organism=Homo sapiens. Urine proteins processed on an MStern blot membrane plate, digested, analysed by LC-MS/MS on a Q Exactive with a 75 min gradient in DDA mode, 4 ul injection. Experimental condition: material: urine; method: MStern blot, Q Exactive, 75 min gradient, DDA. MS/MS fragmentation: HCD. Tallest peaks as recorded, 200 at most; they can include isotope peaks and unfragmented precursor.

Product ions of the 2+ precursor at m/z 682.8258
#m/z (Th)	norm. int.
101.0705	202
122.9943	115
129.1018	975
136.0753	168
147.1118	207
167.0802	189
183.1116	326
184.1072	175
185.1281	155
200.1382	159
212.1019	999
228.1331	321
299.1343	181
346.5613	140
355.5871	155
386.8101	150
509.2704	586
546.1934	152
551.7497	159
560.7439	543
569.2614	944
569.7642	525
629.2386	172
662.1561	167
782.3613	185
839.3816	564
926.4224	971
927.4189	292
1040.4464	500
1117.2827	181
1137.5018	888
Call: INPNSGGTN(deam)YAQK (probable)
Calculated monoisotopic mass: 1363.6368 Da | Backbone bonds with an ion: 7 of 12 | From protein: Immunoglobulin heavy variable 1-2 (IGHV1-2, P23083) | Protein's organism: Homo sapiens | Precursor neutral mass: 1363.637 Da | Residues the ladder does not order: I1-N2, G7-N9, Y10-Q12
Assignments: 101.0705 Q immonium, 129.1018 y1-H2O, 136.0753 Y immonium, 147.1118 y1, 184.1072 internal-NP-CO, 200.1382 a2, 212.1019 internal-NP, 228.1331 b2, 299.1343 internal-PNS, 509.2704 y4, 560.7439 y11-NH3^2, 569.2614 y11^2, 569.7642 y11^2 M+1, 782.3613 y7, 839.3816 y8, 926.4224 y9, 927.4189 y9 M+1, 1040.4464 y10, 1137.5018 y11